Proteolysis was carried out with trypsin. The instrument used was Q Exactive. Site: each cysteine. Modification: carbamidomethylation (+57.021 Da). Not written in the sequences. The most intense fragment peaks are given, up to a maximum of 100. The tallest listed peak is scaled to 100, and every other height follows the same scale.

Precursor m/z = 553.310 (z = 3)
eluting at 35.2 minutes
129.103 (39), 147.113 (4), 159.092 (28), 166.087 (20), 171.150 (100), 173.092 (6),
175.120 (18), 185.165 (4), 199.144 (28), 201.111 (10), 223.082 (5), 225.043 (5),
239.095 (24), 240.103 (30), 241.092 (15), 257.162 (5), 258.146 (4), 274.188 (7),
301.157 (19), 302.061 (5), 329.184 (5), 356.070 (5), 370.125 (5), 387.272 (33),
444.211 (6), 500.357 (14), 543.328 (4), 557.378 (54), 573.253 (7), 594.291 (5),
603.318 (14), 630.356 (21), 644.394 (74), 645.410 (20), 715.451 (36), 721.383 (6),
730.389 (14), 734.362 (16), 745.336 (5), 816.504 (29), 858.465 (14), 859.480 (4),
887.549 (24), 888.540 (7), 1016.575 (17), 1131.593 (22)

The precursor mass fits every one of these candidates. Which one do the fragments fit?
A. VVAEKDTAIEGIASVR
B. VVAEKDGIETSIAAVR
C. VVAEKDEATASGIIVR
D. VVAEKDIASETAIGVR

C fits best.

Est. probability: 0.99
Labelled peaks: {"171.150": "a(2)", "173.092": "AT internal", "175.120": "y(1)", "199.144": "b(2)", "257.162": "y(2)-NH3", "258.146": "EK internal", "274.188": "y(2)", "329.184": "AEK internal", "387.272": "y(3)", "444.211": "AEKD internal", "500.357": "y(4)", "557.378": "y(5)", "630.356": "y(12) 2+", "715.451": "y(7)", "721.383": "y(14)-H2O 2+", "730.389": "y(14) 2+", "816.504": "y(8)", "1016.575": "y(10)", "1131.593": "y(11)"}